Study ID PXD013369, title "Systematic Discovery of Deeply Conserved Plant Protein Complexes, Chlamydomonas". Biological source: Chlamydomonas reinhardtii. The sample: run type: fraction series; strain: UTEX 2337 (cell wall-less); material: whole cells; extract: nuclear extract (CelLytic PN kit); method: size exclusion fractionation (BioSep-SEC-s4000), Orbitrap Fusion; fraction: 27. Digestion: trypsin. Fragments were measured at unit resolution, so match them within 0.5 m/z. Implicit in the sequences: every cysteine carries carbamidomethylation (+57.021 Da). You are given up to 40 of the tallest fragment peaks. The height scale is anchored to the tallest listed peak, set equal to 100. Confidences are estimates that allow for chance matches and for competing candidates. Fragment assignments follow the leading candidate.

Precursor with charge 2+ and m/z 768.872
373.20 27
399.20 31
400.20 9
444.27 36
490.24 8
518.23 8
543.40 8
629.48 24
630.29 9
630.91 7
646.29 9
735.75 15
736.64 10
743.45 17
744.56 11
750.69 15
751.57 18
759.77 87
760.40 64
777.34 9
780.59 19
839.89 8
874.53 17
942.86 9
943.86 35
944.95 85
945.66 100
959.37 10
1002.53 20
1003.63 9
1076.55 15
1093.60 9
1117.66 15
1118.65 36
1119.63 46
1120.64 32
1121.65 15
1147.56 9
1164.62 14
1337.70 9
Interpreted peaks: y(3) = 373.20; y(4) = 444.27; y(5) = 543.40; y(7) = 743.45; y(8) = 874.53; y(9) = 1002.53; y(12) = 1337.70; b(10) = 1093.60; b(11) = 1164.62; b(5)-NH3 = 518.23; b(6)-NH3 = 646.29; b(7)-NH3 = 777.34; b(10)-NH3 = 1076.55; b(11)-NH3 or y(10)-H2O = 1147.56; parent-H2O^2+ = 759.77; y(9) 13C = 1003.63
Putative peptide: QADGYQMSLVAPEK
Match confidence: 0.99
Next best: nothing close
Calculated monoisotopic mass: 1535.7290 Da | From protein: Dynamin-related GTPase (CHLRE_02g079550v5, A0A2K3E0G2) | Protein positions: 105-118 | Protein's organism: Chlamydomonas reinhardtii | Precursor neutral mass: 1535.729 Da | Order taken from the database: Q1-A2, D3-Y5, S8-L9, P12-K14